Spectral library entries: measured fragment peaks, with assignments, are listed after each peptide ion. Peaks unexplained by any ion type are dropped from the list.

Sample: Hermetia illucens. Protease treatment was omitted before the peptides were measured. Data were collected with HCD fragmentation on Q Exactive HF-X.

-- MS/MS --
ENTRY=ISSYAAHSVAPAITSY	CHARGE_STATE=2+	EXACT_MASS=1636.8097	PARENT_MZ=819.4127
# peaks
136.076 [87.4] imm(Y)
173.128 [25.9] a2
182.081 [57.2] y1
201.123 [21.3] b2
251.102 [16.0] y2-H2O
269.113 [60.8] y2
370.160 [20.8] y3
651.340 [14.3] y6
730.354 [18.8] b7
817.390 [30.5] b8
898.445 [28.5] b9-H2O
916.453 [29.0] b9
987.488 [100.0] b10
1155.572 [44.2] b12
1268.678 [31.7] b13
P(correct): 0.99